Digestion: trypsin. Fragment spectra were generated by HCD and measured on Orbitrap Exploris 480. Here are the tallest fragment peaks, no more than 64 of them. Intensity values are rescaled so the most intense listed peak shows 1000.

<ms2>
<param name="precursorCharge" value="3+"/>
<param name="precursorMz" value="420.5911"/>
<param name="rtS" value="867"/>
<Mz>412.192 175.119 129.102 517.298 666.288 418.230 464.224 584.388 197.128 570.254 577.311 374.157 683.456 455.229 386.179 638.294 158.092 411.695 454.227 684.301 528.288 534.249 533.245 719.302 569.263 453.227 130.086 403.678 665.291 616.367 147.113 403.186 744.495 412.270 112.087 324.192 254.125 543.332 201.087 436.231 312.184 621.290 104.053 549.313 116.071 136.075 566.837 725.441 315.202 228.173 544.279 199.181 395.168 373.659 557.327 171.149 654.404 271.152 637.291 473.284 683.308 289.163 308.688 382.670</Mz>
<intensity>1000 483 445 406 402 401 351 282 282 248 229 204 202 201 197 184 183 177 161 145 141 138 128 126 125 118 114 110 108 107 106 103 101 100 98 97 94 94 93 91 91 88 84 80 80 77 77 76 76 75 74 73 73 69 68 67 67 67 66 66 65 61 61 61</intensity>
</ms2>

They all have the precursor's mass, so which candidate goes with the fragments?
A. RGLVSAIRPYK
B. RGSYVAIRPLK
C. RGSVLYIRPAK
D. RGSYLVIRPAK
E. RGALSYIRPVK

Selected: D, RGSYLVIRPAK. Ion matches (b and y): 2 for A, 3 for B, 5 for C, 9 for D and 2 for E.

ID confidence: 0.99
Matched peaks: 112.087 (immonium R-17), 129.102 (y1-18), 130.086 (y1-17), 136.075 (immonium Y), 147.113 (y1), 289.163 (b5^2+), 315.202 (y3), 436.231 (a4), 464.224 (b4), 473.284 (b8^2+), 543.332 (y10-18^2+), 549.313 (a5), 557.327 (b10^2+), 577.311 (b5), 584.388 (y5), 683.456 (y6)